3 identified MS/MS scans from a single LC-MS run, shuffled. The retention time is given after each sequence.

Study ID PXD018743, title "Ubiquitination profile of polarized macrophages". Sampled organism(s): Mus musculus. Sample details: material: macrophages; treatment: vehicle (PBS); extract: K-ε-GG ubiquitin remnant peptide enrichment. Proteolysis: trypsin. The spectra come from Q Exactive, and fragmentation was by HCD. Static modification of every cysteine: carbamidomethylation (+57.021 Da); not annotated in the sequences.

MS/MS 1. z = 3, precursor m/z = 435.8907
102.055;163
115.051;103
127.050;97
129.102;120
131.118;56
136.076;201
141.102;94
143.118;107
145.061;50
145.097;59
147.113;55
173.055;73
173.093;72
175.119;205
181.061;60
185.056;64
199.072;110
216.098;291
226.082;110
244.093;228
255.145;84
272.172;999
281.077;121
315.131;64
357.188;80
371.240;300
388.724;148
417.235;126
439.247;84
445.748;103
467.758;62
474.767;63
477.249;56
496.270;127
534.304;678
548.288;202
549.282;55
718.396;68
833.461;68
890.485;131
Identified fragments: 175.12 = y1 +R | 272.17 = y2 +P | 371.24 = y3 +V | 534.30 = y4 +Y | 388.72 = y5^2 +K(gg) | 833.46 = y6 +G | 417.24 = y6^2 | 890.49 = y7 +G | 445.75 = y7^2 | 496.27 = y8^2 +T | 244.09 = b2 +NE | 315.13 = b3 +A | 255.15 = y2-17 | 226.08 = b2-18 | 216.10 = a2 | 115.05 = int GG | 145.10 = int AT-28 | 173.09 = int AT | 357.19 = int GGK(gg) | 102.06 = imm(E) | 136.08 = imm(Y)
Rank 1: NEATGGK(gg)YVPR
Conf.: 0.99
Elution time: 26.5 minutes

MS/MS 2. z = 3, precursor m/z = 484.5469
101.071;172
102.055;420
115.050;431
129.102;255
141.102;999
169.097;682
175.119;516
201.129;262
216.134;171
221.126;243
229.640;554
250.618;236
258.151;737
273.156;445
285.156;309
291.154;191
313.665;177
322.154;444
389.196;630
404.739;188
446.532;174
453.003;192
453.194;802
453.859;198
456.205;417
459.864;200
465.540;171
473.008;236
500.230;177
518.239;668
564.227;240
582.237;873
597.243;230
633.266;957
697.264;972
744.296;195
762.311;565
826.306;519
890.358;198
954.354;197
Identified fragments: 175.12 = y1 +R | 322.15 = y2 +M(ox) | 453.19 = y3 +M | 582.24 = y4 +E | 697.26 = y5 +D | 826.31 = y6 +E | 169.10 = b2 +PA | 313.67 = b5^2 +SK(gg)Q | 389.20 = y3-64 | 518.24 = y4-64 | 564.23 = y4-18 | 762.31 = y6-64 | 633.27 = y9-18^2 | 141.10 = a2 | 101.07 = imm(Q) | 102.06 = imm(E)
Rank 1: PASK(gg)QEDEMM(ox)R
Conf.: 0.90
Other possibilities: PASK(gg)QEDEM(ox)MR (prob. 0.10)
Localization is not certain.
Elution time: 19.9 minutes

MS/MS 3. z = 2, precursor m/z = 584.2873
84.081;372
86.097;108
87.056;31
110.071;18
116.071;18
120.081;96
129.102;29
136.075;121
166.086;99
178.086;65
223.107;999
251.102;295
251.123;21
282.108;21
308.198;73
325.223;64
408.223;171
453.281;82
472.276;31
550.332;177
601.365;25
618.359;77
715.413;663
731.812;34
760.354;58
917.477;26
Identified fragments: 166.09 = y1 +F | 408.22 = y2 +K(gg) | 618.36 = y4 +PL | 715.41 = y5 +P | 917.48 = y7 +SD | 251.10 = b2 +SY | 760.35 = b7 | 223.11 = a2 | 308.20 = int PPL | 453.28 = int PLK(gg) | 550.33 = int PPLK(gg) | 86.10 = imm(L/I) | 120.08 = imm(F) | 136.08 = imm(Y)
Rank 1: SYSDPPLK(gg)F
Conf.: 0.99
Elution time: 57.1 minutes